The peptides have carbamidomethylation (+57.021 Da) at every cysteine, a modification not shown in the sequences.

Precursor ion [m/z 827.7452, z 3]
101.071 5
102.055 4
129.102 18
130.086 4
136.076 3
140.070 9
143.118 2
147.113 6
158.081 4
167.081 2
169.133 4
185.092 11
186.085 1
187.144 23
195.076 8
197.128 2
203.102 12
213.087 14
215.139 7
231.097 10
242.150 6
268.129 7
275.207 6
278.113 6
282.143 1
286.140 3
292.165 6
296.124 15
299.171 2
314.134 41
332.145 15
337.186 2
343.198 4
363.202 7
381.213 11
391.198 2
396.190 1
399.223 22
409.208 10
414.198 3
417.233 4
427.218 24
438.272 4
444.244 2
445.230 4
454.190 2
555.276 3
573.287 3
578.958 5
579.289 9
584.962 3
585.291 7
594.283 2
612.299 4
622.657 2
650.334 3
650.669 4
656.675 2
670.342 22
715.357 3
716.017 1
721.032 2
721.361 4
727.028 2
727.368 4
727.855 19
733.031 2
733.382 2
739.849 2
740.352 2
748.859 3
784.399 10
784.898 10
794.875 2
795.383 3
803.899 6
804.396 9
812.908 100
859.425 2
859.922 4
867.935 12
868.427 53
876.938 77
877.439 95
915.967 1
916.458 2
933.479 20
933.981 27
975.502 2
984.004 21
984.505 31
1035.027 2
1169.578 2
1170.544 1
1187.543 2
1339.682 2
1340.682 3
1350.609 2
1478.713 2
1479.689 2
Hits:
1. (+42.01)-NKETTIQGLDGLSERCAQYKK, 90%
Modifications: acetylation on the N-terminus; Chemical formula: C104H173N31O37S; Precursor mass error: -7.7 ppm; Matched intensity: 79%; Source protein: Fructose-bisphosphate aldolase B (ALDOB, P05062); Organism: Homo sapiens; Neutral mass: 2480.214 Da
Fragment ions:
ion	m/z
y14²⁺	812.91
y15²⁺+i	877.44
y15²⁺	876.94
y15-NH3²⁺	868.43
internal ETT-H2O	314.13
y17²⁺+i	984.51
y16²⁺+i	933.98
internal TI-CO	187.14
y11²⁺	670.34
internal LDGL	399.22
y17²⁺	984.00
y16²⁺	933.48
y12²⁺	727.86
y1-H2O	129.10
internal ETT	332.15
internal ET-H2O	213.09
internal TT	203.10
y15-H2O²⁺	867.94
internal TT-H2O	185.09
y13²⁺+i	784.90
y13²⁺	784.40
internal ET	231.10
y14-NH3²⁺	804.40
internal TI	215.14
y9²⁺	585.29
b2-NH3	268.13
y2	275.21
y14-H2O²⁺	803.90
internal IQ	242.15
y1	147.11
internal YK	292.17
immonium Q	101.07
internal ETTI	445.23
y3	438.27
internal TIQ	343.20
y1-NH3	130.09
immonium E	102.06
b3	414.20
immonium Y	136.08
internal GLD	286.14
y11+i	1340.68
internal TI-H2O	197.13
y11	1339.68
internal IQG	299.17
y9	1169.58
y19³⁺	733.03
internal TTIQ	444.24
b3-H2O	396.19

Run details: Organism(s): Homo sapiens. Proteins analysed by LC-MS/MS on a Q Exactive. Sample details: method: Q Exactive, LC-MS/MS. For these spectra the fragmentation method was HCD.